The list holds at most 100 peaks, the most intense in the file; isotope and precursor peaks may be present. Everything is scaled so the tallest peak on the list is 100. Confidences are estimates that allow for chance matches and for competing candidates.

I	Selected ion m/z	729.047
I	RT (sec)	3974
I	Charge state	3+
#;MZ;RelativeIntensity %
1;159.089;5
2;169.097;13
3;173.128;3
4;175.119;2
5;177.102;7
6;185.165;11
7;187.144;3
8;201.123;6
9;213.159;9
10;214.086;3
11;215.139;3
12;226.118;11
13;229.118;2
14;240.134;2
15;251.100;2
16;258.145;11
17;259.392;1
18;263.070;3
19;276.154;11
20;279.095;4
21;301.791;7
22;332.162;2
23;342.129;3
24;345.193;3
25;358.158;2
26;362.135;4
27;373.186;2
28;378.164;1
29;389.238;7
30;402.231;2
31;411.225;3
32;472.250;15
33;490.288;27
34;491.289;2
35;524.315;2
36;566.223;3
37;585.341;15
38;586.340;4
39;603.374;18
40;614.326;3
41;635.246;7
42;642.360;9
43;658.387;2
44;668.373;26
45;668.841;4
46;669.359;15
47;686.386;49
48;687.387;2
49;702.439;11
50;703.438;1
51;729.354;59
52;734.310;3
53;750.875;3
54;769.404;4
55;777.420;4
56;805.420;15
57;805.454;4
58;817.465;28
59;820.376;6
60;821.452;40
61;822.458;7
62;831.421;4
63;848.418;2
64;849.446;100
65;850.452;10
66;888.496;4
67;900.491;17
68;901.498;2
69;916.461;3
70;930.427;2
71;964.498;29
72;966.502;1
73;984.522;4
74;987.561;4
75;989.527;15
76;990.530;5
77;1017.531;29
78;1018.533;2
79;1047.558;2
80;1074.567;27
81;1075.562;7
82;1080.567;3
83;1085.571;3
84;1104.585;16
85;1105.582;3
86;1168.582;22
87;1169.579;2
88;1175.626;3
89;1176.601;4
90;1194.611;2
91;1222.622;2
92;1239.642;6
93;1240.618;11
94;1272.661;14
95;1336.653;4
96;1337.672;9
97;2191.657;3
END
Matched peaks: y(2) +EK = 276.154, y(3) +I = 389.238, y(4) +T = 490.288, y(5) +I = 603.374, y(6) +V = 702.439, y(7) +D = 817.465, y(8) +M(+15.99) = 964.498, y(10) +GF = 1168.582, y(11) +A = 1239.642, y(12) +P = 1336.653, y(12)^2 = 668.841, b(4) = 472.250, b(5) +I = 585.341, b(6) +T = 686.386, b(7) +Y = 849.446, b(9) +PA = 1017.531, b(10) +G = 1074.567, b(15)^2 = 848.418, y(2)-H2O = 258.145, y(10)-CH4SO = 1104.585, y(11)-CH4SO = 1175.626, y(11)-NH3 = 1222.622, b(6)-H2O = 668.373, b(6)-NH3 = 669.359, b(7)-H2O = 831.421, a(6) = 658.387, a(7) = 821.452, internal PA = 169.097, internal VI-CO = 185.165, internal IT-CO = 187.144, internal DI-CO = 201.123, internal VI = 213.159, internal IT = 215.139, internal PAG = 226.118, internal DI = 229.118, internal M(+15.99)D = 263.070, internal YPA = 332.162, internal M(+15.99)DV = 362.135, internal PAGF = 373.186, internal PAGFM(+15.99)D = 635.246, y(4) M+1 = 491.289, b(5) M+1 = 586.340, b(6) M+1 = 687.387, y(6) M+1 = 703.438, a(7) M+1 = 822.458, b(7) M+1 = 850.452, b(9) M+1 = 1018.533, b(10) M+1 = 1075.562, y(10)-CH4SO M+1 = 1105.582, y(10) M+1 = 1169.579
Leading candidate: VRTDITYPAGFM(+15.99)DVITIEK (0.99)
Modified residues: oxidation on M12; Elemental formula: C98H157N23O31S; Matched intensity: 70%; Bonds covered: 14 of 18; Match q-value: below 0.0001; Source protein: 40S ribosomal protein S4 (SMACR_05267, A0A8S9A292); Taxon: Sordaria macrospora

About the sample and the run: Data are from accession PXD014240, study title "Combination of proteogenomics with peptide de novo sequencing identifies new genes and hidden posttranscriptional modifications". This sample is of Sordaria macrospora origin. Sample conditions: strain: R19027 (wild type); genotype: wild type; genome: PRJNA391581; material: mycelium; time: 7 days; medium: BMM liquid medium; method: trypsin digestion, pH 8. Cleaved with trypsin.